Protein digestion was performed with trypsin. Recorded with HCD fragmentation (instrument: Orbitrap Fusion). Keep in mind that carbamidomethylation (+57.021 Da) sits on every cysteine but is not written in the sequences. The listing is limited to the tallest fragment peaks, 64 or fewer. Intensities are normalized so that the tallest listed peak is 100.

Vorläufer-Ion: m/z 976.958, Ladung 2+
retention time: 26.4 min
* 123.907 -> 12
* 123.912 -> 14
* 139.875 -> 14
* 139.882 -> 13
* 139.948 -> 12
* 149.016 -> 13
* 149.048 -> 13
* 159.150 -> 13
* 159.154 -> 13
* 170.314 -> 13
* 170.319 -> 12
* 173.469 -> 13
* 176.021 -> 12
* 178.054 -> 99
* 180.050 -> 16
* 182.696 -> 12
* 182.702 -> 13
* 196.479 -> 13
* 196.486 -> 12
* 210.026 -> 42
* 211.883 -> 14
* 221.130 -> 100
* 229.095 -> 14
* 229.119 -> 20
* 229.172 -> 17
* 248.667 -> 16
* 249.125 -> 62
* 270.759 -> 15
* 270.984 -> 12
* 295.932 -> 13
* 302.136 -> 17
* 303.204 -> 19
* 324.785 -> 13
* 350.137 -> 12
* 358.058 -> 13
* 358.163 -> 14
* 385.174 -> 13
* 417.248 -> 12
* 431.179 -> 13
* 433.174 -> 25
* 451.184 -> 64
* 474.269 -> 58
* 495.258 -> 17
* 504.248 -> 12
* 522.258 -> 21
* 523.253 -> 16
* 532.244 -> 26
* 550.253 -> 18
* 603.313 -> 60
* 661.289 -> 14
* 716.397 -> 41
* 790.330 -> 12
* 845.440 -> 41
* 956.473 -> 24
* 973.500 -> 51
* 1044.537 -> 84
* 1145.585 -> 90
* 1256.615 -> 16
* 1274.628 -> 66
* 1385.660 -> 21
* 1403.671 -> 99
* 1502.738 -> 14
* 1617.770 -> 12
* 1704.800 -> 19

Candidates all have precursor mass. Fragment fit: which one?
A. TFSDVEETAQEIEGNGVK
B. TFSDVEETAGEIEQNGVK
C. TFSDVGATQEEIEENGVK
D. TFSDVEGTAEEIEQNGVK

TFSDVEETAQEIEGNGVK, listed as A. In terms of matched b and y ions, the counts are 17 for A, 13 for B, 9 for C and 11 for D.

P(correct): 0.99
Peak labels: y3 (303.204); y4 (417.248); y5 (474.269); y6 (603.313); y7 (716.397); y8 (845.440); y9 (973.500); y10 (1044.537); y11 (1145.585); y12 (1274.628); y13 (1403.671); y14 (1502.738); y15 (1617.770); y16 (1704.800); b2 (249.125); b4 (451.184); b5 (550.253); y9-NH3 (956.473); y12-H2O (1256.615); y13-H2O (1385.660); b4-H2O (433.174); b5-H2O (532.244); b6-H2O (661.289); b7-H2O (790.330); a2 (221.130); a5 (522.258); int(GNG) (229.095); int(VE) (229.119); int(SDV) (302.136); int(FSD) (350.137); int(VEE) (358.163); int(SDVE) (431.179)